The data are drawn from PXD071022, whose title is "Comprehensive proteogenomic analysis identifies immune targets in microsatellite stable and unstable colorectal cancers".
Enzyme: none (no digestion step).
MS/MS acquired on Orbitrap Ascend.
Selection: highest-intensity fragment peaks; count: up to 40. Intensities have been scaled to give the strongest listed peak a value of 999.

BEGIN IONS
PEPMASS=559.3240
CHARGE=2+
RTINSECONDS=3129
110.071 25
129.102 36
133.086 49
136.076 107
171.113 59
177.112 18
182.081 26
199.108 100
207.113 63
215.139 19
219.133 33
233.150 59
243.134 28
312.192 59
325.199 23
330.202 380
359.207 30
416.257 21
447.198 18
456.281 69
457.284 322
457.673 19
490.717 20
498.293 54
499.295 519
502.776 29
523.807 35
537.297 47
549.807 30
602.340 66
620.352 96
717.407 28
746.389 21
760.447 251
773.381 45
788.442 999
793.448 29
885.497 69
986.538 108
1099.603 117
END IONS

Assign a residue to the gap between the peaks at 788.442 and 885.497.
Spacing 97.055 -> proline (P), residue mass 97.053.

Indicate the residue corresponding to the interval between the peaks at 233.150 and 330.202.
The observed gap, 97.052, agrees with the residue mass of proline (P), 97.053.

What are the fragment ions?
233.15 -> y2; 330.20 -> y3; 498.29 -> y5; 793.45 -> y8; 523.81 -> y10++; 325.20 -> b3; 620.35 -> b6; 717.41 -> b7; 359.21 -> b7++; 788.44 -> b8; 885.50 -> b9; 986.54 -> b10; 215.14 -> y2-H2O; 312.19 -> y3-H2O; 602.34 -> b6-H2O; 760.45 -> a8; 171.11 -> internal PT-CO; 199.11 -> internal PT

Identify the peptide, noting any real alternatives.
APRPPTPAPTI
Assignment confidence: firm, 99%
Other contenders: none in contention

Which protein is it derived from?
T-cell surface glycoprotein CD8 alpha chain (CD8A, P01732), residues 142 to 152.

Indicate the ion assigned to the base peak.
The m/z 788.442 peak is b8, meaning the first 8 residues (APRPPTPA), charge 1+.

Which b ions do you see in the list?
b3, b6, b7, b8, b9 and b10.